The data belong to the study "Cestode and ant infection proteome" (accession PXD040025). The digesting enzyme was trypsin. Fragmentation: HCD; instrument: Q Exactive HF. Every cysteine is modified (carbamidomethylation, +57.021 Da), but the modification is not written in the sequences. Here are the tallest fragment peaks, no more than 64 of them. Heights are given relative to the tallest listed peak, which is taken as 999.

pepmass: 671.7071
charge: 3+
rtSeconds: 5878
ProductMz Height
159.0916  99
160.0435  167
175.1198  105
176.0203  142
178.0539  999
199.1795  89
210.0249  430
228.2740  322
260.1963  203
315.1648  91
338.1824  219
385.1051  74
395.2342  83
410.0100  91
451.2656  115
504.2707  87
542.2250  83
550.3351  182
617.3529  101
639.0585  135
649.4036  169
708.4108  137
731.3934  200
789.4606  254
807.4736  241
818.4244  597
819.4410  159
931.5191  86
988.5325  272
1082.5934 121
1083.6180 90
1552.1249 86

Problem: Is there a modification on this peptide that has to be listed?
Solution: No modifications to list.

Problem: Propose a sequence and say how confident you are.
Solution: LSHIVVGTFAGLSNLEDIK - 99%

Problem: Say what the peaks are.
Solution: {"260.1963": "y2+", "315.1648": "int. LSN", "338.1824": "b3+", "395.2342": "b8-H2O++", "451.2656": "b4+", "504.2707": "y4+", "550.3351": "b5+", "617.3529": "y5+", "649.4036": "b6+", "731.3934": "y6+", "789.4606": "b8-H2O+", "807.4736": "b8+", "818.4244": "y7+", "931.5191": "y8+", "988.5325": "y9+", "1082.5934": "b11+"}

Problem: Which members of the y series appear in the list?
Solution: y2, y4, y5, y6, y7, y8 and y9.

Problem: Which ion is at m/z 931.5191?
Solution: For m/z 931.5191, the assignment is y8+: the last 8 residues (LSNLEDIK), charge 1+.